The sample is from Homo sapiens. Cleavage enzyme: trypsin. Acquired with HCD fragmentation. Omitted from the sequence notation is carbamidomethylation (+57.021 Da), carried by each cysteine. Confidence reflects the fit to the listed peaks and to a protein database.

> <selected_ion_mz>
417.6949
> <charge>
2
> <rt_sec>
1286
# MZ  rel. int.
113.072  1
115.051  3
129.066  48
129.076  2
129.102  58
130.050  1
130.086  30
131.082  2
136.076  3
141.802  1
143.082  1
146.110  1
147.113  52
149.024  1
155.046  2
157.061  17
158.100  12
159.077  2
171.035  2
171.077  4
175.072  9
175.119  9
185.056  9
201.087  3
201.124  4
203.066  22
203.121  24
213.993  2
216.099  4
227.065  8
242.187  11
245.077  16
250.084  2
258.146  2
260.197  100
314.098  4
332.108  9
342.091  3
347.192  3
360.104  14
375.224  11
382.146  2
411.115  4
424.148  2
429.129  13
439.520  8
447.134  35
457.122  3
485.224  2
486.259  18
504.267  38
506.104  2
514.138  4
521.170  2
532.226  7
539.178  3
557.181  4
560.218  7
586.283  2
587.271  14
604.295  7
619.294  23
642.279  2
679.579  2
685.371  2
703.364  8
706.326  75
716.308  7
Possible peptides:
1. GASDEDIK - more likely than not, 70%
2. GASDEDLK - less likely, 25%
Measured neutral mass: 833.375 Da
Assigned peaks (first sequence):
y1: 147.113
y2: 260.197
y3: 375.224
y4: 504.267
y5: 619.294
y6: 706.326
b2: 129.066
b3: 216.099
y1-H2O: 129.102
y1-NH3: 130.086
y2-H2O: 242.187
y4-H2O: 486.259
b6-H2O: 557.181
internal AS-CO: 131.082
internal AS: 159.077
internal SD-CO: 175.072
internal SD-H2O: 185.056
internal SD: 203.066
internal DE-H2O: 227.065
internal DE: 245.077
internal SDE-H2O: 314.098
internal SDE: 332.108
internal DED-H2O: 342.091
internal DED: 360.104
internal SDED: 447.134